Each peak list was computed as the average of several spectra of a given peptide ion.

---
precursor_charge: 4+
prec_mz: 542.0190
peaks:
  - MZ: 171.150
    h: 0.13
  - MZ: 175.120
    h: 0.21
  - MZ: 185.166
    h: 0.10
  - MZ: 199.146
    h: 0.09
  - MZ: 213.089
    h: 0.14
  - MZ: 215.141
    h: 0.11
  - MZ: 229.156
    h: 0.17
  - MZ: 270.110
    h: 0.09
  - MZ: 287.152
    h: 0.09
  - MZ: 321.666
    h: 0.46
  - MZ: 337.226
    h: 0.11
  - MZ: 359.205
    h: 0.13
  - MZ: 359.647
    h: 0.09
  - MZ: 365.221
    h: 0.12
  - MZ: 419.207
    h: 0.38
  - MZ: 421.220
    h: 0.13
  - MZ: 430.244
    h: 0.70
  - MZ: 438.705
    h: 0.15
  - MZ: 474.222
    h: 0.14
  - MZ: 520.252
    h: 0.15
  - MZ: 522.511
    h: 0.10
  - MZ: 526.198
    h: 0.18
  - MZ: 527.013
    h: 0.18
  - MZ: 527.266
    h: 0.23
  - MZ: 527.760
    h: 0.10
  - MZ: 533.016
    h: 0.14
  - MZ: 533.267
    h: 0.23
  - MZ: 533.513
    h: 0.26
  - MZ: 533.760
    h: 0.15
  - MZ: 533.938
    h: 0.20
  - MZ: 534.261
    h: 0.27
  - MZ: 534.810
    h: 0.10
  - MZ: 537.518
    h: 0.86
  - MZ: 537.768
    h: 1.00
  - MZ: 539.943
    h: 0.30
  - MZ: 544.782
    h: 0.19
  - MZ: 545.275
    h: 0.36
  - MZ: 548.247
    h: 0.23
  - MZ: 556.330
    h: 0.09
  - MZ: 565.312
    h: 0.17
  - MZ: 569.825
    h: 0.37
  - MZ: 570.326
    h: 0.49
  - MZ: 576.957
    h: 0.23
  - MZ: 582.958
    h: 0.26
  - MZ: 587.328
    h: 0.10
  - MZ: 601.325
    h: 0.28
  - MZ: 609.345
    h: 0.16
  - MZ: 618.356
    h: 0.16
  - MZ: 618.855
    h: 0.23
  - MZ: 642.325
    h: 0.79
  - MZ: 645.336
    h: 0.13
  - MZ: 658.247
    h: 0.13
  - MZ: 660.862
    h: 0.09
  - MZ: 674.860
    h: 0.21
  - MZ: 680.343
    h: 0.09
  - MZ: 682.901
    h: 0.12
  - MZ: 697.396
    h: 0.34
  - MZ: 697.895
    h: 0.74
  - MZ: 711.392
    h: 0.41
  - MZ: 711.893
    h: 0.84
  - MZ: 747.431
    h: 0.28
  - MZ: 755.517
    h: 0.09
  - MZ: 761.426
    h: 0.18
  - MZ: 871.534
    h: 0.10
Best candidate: FRDEGRDVLLFVDNIYR + a potassium ion in place of a proton (+37.956 Da) (site open)
Match confidence: highly likely
Annotation:
287.152  b2-NH3
359.647  y5^2
419.207  b3
438.705  b7^2
520.252  a4
537.518  prec-H2O^4
537.768  prec-NH3^4
539.943  y13^3
544.782  b9^2
548.247  b4
582.958  y14^3
601.325  b10^2
645.336  y10^2
674.860  b11^2

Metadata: Sample: Escherichia coli. The experiment used HCD for fragmentation.